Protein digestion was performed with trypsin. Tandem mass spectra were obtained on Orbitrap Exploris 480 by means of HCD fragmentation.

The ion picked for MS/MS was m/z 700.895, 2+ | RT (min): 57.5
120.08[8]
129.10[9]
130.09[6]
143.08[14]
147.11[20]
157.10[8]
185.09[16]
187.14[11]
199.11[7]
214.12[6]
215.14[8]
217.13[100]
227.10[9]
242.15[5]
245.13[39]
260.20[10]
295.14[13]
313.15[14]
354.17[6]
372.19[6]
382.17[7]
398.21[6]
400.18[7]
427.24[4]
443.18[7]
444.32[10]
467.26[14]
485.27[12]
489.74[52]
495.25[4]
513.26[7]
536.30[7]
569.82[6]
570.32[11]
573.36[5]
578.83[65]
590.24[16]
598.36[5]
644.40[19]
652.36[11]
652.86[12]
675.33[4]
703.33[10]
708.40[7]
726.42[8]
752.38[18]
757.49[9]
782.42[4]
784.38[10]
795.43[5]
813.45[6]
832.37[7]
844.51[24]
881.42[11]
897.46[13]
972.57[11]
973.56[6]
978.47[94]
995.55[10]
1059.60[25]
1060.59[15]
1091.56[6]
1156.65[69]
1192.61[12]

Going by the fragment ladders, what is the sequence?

In neutral form, the 2+ precursor at m/z 700.895 has a mass of 1399.775 Da.

Reading the y ions from the C-terminus, with water plus a proton (19.018) as the start:
y1 147.11: +128.09 = K
y2 260.20: +113.09 = L/I
y4 444.32: +184.12 = maybe A + L/I; order not shown
y5 573.36: +129.04 = E
y6 644.40: +71.04 = A
y7 757.49: +113.09 = L/I
y8 844.51: +87.02 = S
y9 972.57: +128.06 = Q
y10 1059.60: +87.03 = S
y11 1156.65: +97.05 = P
The last y ion falls 244.13 short of MH+, which corresponds to maybe F + P, or L/I + M; order not shown

Putting the steps together: <244.13>PSQSLAE<184.12>LK. This is not a full sequence. Leu and Ile weigh the same, so both are written L.

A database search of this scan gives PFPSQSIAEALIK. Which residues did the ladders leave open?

Gap 244.13 -> PF (244.121)
Gap 184.12 -> AL (184.121)
The peptide's calculated mass is 1399.771 Da.

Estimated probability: 99%
Peak labels: 120.08 imm F, 129.10 y(1)-H2O, 130.09 y(1)-NH3, 147.11 y(1), 157.10 internal PS-CO, 185.09 internal PS, 217.13 a(2), 245.13 b(2), 260.20 y(2), 295.14 internal PSQ-H2O, 313.15 internal PSQ, 400.18 internal PSQS, 444.32 y(4), 569.82 y(11)-H2O²⁺, 570.32 y(11)-NH3²⁺, 573.36 y(5), 578.83 y(11)²⁺, 644.40 y(6), 652.36 y(12)²⁺, 652.86 y(12)²⁺ 13C, 757.49 y(7), 844.51 y(8), 972.57 y(9), 1059.60 y(10), 1156.65 y(11)